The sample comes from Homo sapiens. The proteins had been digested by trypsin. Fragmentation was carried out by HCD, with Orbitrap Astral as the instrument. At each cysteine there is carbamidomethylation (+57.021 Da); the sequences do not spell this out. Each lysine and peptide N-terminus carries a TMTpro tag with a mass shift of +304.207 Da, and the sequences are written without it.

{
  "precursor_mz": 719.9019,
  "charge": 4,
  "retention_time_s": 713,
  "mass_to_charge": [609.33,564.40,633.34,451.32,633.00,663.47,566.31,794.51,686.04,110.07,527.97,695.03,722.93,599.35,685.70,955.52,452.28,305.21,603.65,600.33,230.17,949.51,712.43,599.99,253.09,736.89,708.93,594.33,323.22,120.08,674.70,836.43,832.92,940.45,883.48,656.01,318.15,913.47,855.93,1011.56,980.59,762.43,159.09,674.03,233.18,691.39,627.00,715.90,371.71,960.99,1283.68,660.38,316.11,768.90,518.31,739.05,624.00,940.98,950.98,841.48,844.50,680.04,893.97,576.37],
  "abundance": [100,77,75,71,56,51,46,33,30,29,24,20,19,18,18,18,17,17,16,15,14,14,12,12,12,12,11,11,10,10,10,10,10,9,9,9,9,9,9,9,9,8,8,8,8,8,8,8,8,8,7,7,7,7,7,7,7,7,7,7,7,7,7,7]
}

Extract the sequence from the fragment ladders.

Precursor m/z 719.9019, charge 4+, neutral mass 2875.578 Da.

From a start of water plus a proton (19.018), the y ions read from the C-terminal end:
y1 451.32: +432.30 = K(+304.21)
y2 564.40: +113.08 = L/I
y3 663.47: +99.07 = V
y4 794.51: +131.04 = M
y5 980.59: +186.08 = W
Remainder from the last y ion to MH+: 1896.00 = residues not identified by this step

In the b series, reading runs from the N-terminus and begins at a proton (1.007):
b1 452.28: +451.27 = F with the terminal +304.21
b2 599.35: +147.07 = F
b3 712.43: +113.08 = L/I
b4 841.48: +129.05 = E
b5 955.52: +114.04 = N

Given the precursor mass, the b ion at 955.52 and the y ion at 980.59 break bonds that are 941.48 apart: residues not identified by this step

Reading, N- to C-terminus: FFLEN(941.48 Da)WMVLK (unresolved stretches are given as masses). L stands for leucine or isoleucine, which have the same mass.

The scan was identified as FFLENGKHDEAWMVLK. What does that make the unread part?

Gap 941.48 -> GK[TMTpro]HDEA (941.489)
Whole peptide: calculated 2875.588 Da, measured 2875.578.

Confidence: very high
Interpreted peaks: 609.33: b10^3+, 564.40: y2, 633.34: b11^3+ 13C, 451.32: y1, 633.00: b11^3+, 663.47: y3, 566.31: b9^3+, 794.51: y4, 110.07: immonium H, 527.97: b8^3+, 695.03: b12^3+, 722.93: b7^2+, 599.35: b2, 955.52: b5, 452.28: b1, 305.21: tag ion, 712.43: b3, 253.09: int HD, 120.08: immonium F, 980.59: y5, 159.09: immonium W, 316.11: int DEA, 841.48: b4